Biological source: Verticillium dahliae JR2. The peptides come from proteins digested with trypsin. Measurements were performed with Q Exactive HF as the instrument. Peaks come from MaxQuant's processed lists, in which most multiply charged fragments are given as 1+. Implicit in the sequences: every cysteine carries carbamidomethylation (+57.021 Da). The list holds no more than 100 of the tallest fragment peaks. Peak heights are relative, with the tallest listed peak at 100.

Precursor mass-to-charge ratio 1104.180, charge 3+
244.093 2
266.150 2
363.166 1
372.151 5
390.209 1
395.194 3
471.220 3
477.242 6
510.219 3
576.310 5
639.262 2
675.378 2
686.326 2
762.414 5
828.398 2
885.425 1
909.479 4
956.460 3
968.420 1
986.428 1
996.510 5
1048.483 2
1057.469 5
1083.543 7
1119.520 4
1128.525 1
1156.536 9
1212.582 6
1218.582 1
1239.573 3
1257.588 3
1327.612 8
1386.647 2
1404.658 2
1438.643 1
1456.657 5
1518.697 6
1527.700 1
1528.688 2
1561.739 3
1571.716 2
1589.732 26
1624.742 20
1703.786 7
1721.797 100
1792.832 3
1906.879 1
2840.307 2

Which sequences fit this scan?
DQQVYGASHAVTFNAPPAEDESSFSVVSNTR (confidence 0.99)

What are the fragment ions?
1721.797: y16, 1589.732: b15, 1624.742: y15, 1156.536: b11, 1327.612: y12, 1703.786: y16-H2O, 1083.543: y10, 477.242: y4, 1518.697: b14, 1212.582: y11, 372.151: b3, 1057.469: b10, 576.310: y5, 1456.657: y13, 762.414: y7, 996.510: y9, 909.479: y8, 1257.588: b12, 471.220: b4, 395.194: int. PPAE, 1792.832: y17, 510.219: int. PPAED, 1561.739: a15, 1239.573: b12-H2O, 244.093: b2, 266.150: int. APP, 1404.658: b13, 1571.716: b15-H2O, 2840.307: y27, 675.378: y6, 1386.647: b13-H2O, 639.262: int. PPAEDE, 1527.700: y14, 986.428: b9, 390.209: y3, 1438.643: y13-H2O, 1906.879: y18, 968.420: b9-H2O, 363.166: int. TFN

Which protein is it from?
Eukaryotic translation initiation factor 3 subunit D (VDGE_03213, A0A444RJ88), residues 72 to 102 (shared; other genes: 1).

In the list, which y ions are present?
y3, y4, y5, y6, y7, y8, y9, y10, y11, y12, y13, y14, y15, y16, y17, y18 and y27.

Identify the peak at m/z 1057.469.
m/z 1057.469 is b10: the first 10 residues (DQQVYGASHA), charge 1+.

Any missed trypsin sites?
Zero missed sites.